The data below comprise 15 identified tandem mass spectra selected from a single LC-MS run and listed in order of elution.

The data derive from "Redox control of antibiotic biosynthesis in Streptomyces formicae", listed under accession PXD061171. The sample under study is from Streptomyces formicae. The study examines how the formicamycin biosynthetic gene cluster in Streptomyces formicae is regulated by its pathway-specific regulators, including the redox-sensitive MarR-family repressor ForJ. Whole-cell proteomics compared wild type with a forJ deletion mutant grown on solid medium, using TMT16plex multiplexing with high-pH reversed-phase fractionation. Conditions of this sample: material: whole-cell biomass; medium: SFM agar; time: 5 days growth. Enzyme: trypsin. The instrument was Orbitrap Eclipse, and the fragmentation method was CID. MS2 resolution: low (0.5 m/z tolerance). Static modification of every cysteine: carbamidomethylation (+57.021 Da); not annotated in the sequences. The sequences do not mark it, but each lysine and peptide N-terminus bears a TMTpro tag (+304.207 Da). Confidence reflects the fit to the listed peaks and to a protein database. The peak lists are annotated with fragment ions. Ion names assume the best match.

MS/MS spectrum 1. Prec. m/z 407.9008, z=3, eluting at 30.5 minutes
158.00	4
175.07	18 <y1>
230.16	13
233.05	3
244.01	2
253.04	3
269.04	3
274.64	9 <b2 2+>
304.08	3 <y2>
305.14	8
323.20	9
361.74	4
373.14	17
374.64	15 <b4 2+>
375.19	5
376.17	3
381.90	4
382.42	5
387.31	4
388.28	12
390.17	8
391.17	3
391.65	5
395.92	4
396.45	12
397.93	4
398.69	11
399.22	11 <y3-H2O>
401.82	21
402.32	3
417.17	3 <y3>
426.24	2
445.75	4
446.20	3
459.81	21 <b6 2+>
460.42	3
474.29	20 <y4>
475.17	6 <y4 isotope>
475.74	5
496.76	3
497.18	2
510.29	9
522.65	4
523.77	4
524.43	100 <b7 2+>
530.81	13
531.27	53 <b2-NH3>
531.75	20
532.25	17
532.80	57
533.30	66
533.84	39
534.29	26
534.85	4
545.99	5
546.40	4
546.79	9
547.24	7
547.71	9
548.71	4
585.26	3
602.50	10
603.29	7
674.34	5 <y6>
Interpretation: SRAEGLER
Reliability: very likely, 90%
Error: +0.6 ppm
Share of listed intensity explained: 34%
Bond coverage: 5 of 7
Observed mass: 1220.681 Da

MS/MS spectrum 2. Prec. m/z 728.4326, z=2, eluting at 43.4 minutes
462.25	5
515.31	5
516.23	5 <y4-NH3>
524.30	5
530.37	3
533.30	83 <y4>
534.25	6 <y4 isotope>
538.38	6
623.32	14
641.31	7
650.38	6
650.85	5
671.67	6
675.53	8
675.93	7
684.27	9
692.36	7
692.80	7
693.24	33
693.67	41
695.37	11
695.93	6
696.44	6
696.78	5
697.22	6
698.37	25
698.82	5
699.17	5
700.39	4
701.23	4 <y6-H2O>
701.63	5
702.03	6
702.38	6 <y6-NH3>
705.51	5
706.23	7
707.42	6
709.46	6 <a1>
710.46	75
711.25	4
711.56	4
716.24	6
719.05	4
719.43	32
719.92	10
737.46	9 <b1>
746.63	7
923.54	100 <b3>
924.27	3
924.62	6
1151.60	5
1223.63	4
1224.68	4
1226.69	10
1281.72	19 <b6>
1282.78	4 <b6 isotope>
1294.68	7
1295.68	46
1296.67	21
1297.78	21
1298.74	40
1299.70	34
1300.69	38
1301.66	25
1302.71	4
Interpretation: KADQMVR
Reliability: very likely, 85%
Error: -1.2 ppm
Share of listed intensity explained: 26%
Bond coverage: 3 of 6
Source protein: Large ribosomal subunit protein uL1 (rplA, A0A291QDL4)
Observed mass: 1454.851 Da

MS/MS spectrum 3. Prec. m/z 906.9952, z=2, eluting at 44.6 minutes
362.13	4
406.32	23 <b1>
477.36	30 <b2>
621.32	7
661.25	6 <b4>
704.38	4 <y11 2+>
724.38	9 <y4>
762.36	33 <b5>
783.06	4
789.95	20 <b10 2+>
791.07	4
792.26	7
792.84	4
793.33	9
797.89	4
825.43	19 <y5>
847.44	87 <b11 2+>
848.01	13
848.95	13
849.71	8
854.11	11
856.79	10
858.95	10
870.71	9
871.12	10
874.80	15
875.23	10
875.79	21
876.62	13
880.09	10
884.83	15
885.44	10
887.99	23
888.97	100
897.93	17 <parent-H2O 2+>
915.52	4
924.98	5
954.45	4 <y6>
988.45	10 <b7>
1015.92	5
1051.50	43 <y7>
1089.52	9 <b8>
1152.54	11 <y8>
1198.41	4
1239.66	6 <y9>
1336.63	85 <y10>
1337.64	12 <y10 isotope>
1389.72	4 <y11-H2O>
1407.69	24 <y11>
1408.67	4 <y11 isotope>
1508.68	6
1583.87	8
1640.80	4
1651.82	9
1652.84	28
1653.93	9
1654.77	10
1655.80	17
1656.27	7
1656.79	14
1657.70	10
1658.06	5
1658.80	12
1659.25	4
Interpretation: TAPSTPETGKDT
Reliability: near certain, 99%
Error: -0.2 ppm
Share of listed intensity explained: 48%
Bond coverage: 10 of 11
Source protein: DUF3367 domain-containing protein (KY5_2492, A0A291Q6U7)
Observed mass: 1811.976 Da

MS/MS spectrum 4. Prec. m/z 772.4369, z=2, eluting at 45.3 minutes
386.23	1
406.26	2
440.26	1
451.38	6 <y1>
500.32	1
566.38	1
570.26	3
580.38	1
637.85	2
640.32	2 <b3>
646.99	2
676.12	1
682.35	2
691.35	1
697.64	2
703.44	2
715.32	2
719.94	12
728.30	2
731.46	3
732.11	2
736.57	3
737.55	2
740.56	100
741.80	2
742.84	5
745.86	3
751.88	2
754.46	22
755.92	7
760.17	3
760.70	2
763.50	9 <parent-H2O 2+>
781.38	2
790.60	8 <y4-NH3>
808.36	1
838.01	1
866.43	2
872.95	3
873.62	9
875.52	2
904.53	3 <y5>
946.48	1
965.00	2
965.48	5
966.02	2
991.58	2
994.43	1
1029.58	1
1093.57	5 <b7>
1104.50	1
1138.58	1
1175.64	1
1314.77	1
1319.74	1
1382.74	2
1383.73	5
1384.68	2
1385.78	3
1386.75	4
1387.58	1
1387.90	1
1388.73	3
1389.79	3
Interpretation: TM(ox)SPEQVK
Reliability: very likely, 90%
Error: +1.3 ppm
Share of listed intensity explained: 11%
Bond coverage: 2 of 7
Source protein: Putative lipoprotein oligopeptide binding protein (KY5_1458c, A0A291Q4Q0)
Observed mass: 1542.859 Da

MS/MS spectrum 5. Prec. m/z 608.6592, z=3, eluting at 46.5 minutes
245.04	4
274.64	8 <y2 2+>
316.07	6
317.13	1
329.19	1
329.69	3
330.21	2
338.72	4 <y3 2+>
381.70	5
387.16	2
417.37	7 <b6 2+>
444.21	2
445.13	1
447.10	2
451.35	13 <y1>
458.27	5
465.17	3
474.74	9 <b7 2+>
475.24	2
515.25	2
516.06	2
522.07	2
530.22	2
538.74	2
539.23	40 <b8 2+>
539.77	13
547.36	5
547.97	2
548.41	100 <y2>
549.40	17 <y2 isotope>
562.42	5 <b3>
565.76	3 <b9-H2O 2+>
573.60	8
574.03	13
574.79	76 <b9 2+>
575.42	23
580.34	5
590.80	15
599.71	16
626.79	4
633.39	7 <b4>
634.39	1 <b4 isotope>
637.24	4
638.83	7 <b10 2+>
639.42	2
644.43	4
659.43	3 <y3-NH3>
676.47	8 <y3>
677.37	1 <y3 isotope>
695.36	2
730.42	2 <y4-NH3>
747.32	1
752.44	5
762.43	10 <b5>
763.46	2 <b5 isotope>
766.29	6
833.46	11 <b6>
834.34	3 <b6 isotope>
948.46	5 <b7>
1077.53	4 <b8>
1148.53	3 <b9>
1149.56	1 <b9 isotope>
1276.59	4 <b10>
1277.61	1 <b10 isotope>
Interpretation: DAAAEADEAQPK
Reliability: near certain, 99%
Error: -0.0 ppm
Share of listed intensity explained: 67%
Bond coverage: 9 of 11
Source protein: Preprotein translocase subunit YajC (KY5_1301c, A0A291Q3N5)
Observed mass: 1822.956 Da

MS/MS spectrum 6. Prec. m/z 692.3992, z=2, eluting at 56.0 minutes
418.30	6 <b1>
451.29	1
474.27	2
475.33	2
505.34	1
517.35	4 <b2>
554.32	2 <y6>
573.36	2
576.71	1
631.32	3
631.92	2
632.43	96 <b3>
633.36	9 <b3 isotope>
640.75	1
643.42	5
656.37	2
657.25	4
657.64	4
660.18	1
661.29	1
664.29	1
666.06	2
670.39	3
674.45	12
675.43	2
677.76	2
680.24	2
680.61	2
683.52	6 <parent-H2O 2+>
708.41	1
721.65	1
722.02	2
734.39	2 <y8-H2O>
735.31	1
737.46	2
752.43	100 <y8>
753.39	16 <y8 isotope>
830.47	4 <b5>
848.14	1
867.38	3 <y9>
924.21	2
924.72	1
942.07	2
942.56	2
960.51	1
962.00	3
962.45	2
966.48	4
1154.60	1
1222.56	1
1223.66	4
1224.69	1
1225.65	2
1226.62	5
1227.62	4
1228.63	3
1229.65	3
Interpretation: LVDPTPGPAGR
Reliability: very likely, 90%
Error: -0.3 ppm
Share of listed intensity explained: 69%
Bond coverage: 4 of 10
Source protein: Transcriptional regulator, GntR family (KY5_3710c, A0A291QAY7)
Observed mass: 1382.784 Da

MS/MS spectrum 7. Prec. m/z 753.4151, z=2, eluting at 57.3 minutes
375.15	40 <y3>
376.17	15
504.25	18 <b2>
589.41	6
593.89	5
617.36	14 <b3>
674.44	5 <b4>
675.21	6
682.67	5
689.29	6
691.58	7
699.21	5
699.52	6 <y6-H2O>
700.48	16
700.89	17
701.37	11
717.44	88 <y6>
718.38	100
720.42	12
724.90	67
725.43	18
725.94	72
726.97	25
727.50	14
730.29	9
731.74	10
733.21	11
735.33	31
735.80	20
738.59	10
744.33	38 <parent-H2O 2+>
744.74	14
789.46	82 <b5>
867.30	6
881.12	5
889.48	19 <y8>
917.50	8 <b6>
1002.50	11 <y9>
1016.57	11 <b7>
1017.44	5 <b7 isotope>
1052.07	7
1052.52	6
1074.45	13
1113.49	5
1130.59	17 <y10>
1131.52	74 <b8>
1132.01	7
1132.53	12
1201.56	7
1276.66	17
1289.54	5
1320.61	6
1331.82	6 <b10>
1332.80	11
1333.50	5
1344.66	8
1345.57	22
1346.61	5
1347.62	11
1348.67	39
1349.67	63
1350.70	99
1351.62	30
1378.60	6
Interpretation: AQLGDQVDLSR
Reliability: near certain, 99%
Error: -0.9 ppm
Share of listed intensity explained: 33%
Bond coverage: 9 of 10
Observed mass: 1504.816 Da

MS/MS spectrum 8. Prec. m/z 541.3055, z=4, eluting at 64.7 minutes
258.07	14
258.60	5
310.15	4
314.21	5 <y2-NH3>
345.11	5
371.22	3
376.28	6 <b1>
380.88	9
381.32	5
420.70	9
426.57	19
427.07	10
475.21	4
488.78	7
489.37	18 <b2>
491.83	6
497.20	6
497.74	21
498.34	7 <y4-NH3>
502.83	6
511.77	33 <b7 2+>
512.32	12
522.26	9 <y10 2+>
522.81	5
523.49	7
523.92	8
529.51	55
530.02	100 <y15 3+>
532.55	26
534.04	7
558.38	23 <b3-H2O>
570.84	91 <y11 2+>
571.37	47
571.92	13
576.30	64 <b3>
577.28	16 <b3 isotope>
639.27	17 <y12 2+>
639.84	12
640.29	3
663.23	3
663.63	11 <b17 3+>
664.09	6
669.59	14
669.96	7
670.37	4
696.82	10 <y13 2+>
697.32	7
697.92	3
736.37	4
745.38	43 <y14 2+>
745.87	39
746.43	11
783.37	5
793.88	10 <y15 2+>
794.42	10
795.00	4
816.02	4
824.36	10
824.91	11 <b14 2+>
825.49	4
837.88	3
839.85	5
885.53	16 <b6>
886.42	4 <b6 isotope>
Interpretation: ALSPPDHPGAALTDALRR
Reliability: near certain, 99%
Error: +0.0 ppm
Share of listed intensity explained: 51%
Bond coverage: 10 of 17
Source protein: Monooxygenase (KY5_6676, A0A291QJQ1)
Observed mass: 2161.193 Da

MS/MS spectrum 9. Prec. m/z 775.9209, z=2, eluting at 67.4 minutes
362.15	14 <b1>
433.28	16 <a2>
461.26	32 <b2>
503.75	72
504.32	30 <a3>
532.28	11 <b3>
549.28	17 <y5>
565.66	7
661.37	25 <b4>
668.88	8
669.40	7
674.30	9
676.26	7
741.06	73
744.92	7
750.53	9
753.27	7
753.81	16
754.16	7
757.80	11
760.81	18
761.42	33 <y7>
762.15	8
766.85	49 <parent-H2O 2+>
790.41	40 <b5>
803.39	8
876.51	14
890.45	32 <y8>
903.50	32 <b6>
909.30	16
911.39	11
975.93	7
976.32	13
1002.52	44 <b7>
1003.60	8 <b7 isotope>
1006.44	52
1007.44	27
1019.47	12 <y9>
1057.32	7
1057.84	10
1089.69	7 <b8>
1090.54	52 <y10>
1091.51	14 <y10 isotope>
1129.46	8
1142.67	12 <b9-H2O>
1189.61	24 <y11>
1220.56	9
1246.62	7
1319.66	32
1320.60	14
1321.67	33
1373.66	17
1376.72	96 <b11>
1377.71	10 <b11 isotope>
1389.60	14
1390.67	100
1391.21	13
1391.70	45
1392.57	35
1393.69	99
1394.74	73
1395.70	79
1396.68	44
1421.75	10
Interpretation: GVAEELVSATDR
Reliability: near certain, 99%
Error: +0.0 ppm
Share of listed intensity explained: 36%
Bond coverage: 9 of 11
Source protein: Proline iminopeptidase (KY5_1937c, A0A291Q637)
Observed mass: 1549.827 Da

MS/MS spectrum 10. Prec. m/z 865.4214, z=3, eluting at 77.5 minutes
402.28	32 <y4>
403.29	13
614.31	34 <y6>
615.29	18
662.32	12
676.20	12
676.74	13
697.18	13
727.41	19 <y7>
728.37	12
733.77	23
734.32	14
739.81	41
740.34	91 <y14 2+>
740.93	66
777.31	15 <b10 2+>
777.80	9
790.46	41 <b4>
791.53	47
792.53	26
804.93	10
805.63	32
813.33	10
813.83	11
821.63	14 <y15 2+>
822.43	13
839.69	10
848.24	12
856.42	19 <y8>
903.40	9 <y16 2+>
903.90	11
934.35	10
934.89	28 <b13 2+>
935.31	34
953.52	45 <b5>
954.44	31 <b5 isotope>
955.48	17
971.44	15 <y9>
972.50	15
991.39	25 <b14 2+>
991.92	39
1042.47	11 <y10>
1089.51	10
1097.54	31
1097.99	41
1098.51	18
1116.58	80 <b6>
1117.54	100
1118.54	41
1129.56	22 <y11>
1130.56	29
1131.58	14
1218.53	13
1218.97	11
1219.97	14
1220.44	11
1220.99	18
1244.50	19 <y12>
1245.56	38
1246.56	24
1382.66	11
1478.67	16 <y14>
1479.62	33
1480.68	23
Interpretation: WVAEYYPHDSADELPDGGLR
Reliability: near certain, 99%
Error: +0.5 ppm
Share of listed intensity explained: 36%
Bond coverage: 11 of 19
Source protein: Putative DNA-binding protein (KY5_1438c, A0A291Q4M8)
Observed mass: 2593.242 Da

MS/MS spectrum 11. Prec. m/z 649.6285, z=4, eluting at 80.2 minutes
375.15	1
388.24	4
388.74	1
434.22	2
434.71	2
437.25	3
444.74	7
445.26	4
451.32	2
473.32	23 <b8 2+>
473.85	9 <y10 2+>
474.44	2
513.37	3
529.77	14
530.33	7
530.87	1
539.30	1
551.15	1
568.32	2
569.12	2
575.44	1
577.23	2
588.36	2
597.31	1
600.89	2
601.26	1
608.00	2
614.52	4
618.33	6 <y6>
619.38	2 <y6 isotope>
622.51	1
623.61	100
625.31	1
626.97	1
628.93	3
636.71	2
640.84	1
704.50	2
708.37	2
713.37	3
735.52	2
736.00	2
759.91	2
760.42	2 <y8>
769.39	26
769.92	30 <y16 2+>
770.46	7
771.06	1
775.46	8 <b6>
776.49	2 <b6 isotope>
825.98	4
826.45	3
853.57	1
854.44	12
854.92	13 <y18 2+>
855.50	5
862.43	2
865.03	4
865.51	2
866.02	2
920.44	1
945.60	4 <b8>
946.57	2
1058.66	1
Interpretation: ATLGGALGLPLRPGAEGAAGSVSLR
Reliability: very likely, 90%
Error: +0.8 ppm
Share of listed intensity explained: 27%
Bond coverage: 7 of 24
Source protein: beta-N-acetylhexosaminidase (KY5_3101c, A0A291Q8U4)
Observed mass: 2594.485 Da

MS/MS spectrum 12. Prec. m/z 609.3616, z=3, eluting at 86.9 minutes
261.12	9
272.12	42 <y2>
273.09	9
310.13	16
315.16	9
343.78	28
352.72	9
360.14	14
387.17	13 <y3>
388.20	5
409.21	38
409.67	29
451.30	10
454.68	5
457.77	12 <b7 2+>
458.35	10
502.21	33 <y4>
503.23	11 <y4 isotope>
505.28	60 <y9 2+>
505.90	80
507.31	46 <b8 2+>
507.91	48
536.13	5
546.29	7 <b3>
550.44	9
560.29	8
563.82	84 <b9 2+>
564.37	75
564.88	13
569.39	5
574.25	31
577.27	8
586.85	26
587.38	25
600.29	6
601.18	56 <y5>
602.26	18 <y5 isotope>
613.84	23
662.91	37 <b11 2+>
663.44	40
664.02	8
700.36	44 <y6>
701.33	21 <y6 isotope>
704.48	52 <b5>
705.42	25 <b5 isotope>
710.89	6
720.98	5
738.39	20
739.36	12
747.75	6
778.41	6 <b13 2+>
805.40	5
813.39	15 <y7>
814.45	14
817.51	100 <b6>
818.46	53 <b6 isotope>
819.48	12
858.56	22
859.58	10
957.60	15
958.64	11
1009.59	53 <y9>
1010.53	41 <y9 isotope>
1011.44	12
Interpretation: AAVTGLPVLVVDDPR
Reliability: near certain, 99%
Error: -0.2 ppm
Share of listed intensity explained: 52%
Bond coverage: 10 of 14
Source protein: UDP-N-acetylmuramoyl-L-alanyl-D-glutamate--2,6-diaminopimelate ligase (murE, A0A291Q6H7)
Observed mass: 1825.063 Da

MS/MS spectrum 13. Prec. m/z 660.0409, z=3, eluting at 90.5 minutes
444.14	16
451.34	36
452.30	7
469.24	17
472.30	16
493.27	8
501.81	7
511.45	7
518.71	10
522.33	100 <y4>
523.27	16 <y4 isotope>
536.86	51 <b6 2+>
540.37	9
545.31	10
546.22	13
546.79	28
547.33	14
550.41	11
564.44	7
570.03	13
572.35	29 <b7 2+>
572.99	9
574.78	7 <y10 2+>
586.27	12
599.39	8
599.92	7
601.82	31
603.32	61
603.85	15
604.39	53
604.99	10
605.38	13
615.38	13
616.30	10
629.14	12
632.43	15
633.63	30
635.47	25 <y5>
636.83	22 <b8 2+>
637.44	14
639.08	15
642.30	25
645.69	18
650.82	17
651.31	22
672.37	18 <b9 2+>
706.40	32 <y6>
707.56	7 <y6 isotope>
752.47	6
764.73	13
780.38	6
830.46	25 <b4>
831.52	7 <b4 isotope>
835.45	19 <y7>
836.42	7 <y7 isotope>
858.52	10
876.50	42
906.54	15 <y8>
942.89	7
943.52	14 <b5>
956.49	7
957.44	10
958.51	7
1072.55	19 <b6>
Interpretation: WIPELEAEAIPLHR
Reliability: near certain, 99%
Error: +0.0 ppm
Share of listed intensity explained: 36%
Bond coverage: 7 of 13
Source protein: ADP-ribosylglycohydrolase (KY5_2005, A0A291Q6B0)
Observed mass: 1977.101 Da

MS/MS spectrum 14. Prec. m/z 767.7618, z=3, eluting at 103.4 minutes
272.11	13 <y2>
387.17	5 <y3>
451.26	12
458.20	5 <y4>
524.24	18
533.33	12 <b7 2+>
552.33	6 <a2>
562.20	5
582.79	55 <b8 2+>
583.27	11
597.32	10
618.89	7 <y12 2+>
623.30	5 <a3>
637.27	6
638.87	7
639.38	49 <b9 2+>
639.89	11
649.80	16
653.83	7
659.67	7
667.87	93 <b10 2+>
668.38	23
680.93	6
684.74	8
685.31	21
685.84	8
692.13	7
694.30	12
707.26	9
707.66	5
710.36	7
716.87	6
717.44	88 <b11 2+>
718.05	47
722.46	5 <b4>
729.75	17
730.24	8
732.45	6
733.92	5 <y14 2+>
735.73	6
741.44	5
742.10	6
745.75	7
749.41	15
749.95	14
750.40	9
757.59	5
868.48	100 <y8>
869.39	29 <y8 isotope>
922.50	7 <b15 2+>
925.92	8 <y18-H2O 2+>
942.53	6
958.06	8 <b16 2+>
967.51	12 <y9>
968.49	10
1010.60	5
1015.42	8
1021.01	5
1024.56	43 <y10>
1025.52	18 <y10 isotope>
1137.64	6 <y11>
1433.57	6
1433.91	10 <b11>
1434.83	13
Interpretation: QFAALTEVLGVPELAADPR
Reliability: near certain, 99%
Error: -2.8 ppm
Share of listed intensity explained: 58%
Bond coverage: 10 of 18
Source protein: CAIB/BAIF family protein (KY5_0316c, A0A291Q1H5)
Observed mass: 2300.264 Da

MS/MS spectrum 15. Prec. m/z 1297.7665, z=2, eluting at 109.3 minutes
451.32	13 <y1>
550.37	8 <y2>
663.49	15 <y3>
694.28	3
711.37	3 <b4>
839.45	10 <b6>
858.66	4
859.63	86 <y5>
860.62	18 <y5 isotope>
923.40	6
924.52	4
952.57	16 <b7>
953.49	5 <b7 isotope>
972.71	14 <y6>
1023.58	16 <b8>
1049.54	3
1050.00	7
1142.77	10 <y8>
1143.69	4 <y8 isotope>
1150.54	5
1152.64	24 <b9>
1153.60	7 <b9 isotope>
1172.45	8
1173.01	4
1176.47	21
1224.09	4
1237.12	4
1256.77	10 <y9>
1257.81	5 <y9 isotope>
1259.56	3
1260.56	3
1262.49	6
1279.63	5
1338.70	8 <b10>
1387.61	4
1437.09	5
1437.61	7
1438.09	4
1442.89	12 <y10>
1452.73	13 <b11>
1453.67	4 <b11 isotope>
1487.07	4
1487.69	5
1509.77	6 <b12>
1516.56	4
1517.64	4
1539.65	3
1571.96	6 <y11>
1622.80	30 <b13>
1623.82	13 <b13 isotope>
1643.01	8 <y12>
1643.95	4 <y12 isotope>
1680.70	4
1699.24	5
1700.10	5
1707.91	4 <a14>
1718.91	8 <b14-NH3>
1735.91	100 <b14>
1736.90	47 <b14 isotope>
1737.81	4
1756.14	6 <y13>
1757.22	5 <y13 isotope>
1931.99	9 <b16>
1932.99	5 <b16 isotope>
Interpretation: GTFTGALAEWNGLIPVLVK
Reliability: near certain, 99%
Error: +2.1 ppm
Share of listed intensity explained: 79%
Bond coverage: 13 of 18
Source protein: NACHT domain-containing protein (KY5_5714c, A0A291QGJ9)
Observed mass: 2593.518 Da